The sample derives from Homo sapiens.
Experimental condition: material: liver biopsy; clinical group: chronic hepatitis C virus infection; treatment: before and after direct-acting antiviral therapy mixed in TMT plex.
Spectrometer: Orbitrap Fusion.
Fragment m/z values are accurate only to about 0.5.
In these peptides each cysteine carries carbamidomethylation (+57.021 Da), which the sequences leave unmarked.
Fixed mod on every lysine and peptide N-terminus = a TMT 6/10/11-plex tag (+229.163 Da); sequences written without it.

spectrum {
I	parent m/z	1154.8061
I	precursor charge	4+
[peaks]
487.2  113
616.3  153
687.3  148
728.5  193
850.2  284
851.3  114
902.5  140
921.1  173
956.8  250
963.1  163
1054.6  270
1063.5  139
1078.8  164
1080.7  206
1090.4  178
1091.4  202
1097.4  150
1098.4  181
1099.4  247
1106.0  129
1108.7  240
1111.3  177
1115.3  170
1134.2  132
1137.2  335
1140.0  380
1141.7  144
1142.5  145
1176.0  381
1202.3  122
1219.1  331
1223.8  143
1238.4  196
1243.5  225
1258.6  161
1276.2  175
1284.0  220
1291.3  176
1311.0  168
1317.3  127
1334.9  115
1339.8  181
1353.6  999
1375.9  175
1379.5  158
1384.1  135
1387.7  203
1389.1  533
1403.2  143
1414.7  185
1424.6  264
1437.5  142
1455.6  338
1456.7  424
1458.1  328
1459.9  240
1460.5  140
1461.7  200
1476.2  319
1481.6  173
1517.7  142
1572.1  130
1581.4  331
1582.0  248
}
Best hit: no confident match